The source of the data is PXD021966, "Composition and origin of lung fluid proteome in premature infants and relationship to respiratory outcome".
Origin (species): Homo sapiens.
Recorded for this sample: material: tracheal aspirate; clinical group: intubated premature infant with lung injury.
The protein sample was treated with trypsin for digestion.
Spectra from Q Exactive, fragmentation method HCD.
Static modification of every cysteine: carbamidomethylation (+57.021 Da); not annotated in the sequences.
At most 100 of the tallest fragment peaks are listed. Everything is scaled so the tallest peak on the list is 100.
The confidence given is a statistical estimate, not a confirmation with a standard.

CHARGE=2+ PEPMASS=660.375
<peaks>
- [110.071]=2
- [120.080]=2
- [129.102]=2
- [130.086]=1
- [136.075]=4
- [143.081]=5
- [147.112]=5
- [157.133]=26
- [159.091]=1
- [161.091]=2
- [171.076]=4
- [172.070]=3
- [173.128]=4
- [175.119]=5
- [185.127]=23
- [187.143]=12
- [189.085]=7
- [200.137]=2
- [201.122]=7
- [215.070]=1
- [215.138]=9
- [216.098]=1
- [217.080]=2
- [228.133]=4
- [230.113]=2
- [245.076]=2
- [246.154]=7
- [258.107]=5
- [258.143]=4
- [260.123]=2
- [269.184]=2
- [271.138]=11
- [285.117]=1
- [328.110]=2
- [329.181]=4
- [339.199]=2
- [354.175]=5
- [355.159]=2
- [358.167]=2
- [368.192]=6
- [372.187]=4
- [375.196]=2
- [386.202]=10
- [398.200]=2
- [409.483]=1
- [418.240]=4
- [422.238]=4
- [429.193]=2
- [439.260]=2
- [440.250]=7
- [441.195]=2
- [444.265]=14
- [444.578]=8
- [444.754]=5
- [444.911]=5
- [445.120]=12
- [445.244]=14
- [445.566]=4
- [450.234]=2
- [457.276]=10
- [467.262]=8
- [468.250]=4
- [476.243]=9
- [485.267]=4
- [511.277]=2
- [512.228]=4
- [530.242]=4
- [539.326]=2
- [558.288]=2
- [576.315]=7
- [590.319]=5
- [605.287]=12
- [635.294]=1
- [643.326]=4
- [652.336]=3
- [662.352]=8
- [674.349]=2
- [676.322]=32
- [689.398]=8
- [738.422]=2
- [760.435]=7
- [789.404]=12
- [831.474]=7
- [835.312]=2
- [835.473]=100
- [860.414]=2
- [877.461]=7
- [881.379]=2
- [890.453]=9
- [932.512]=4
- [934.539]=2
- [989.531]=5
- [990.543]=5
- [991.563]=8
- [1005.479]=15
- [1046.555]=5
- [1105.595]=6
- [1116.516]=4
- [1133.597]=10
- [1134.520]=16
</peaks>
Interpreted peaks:
mz,ion
175.119,y1+
539.326,y5+
738.422,y7+
835.473,y8+
418.240,y8++
934.539,y9+
1105.595,y11+
215.138,b2+
329.181,b3+
386.202,b4+
485.267,b5+
991.563,b10+
368.192,b4-H2O+
467.262,b5-H2O+
468.250,b5-NH3+
187.143,a2+
457.276,a5+
271.138,internal NGV
339.199,internal QPL
Putative IDs:
1. TLNGVPAQPLGPR, probability 99%
PTMs: none
Elemental formula: C58H98N18O17
Monoisotopic mass: 1318.7357 Da
Explained intensity: 32%
Bond coverage: 8 of 12
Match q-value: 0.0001
From protein: Intercellular adhesion molecule 1 (ICAM1, P05362)
Protein positions: 341-353
Taxon: Homo sapiens
Order not shown by the fragments: T1-L2, A7-Q8, P9-L10, G11-P12